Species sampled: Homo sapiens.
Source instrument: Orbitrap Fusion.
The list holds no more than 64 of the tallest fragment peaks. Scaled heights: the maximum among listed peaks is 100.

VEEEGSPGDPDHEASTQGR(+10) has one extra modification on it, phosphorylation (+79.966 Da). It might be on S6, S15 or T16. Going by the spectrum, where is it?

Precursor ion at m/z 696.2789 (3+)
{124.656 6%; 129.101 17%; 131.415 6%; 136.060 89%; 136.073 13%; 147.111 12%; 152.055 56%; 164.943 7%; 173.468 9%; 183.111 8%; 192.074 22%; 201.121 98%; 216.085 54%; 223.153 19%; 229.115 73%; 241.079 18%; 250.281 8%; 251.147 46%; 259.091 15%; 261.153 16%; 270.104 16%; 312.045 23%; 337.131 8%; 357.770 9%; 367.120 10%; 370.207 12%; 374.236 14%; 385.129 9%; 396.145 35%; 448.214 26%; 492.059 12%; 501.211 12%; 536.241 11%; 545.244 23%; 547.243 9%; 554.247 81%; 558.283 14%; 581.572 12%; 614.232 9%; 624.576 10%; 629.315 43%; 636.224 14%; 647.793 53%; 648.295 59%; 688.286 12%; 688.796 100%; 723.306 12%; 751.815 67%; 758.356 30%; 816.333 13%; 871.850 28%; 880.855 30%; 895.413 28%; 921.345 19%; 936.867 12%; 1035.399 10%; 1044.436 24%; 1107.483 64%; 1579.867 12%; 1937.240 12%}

The modification is located at S6, i.e. VEEEGS(ph)PGDPDHEASTQGR(+10). Placement on S6 fits y10(2+) at 554.247, y13(2+) at 688.796 and y10 at 1107.483; placement on S15 does not. y10(2+) at 554.247, y13(2+) at 688.796 and y10 at 1107.483 will fit S6 but will not fit T16.

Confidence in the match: 99%
Interpreted peaks: 201.121 a2, 229.115 b2, 241.079 int(EE-H2O), 259.091 int(EE), 270.104 int(PGD), 370.207 y3, 385.129 int(GDPD), 448.214 y8(2+), 545.244 y10-H2O(2+), 554.247 y10(2+), 558.283 y5, 629.315 y6, 688.796 y13(2+), 723.306 y14-H3PO4(2+), 751.815 y15-H3PO4(2+), 758.356 y7, 816.333 y16-H3PO4(2+), 880.855 y17-H3PO4(2+), 895.413 y8, 1107.483 y10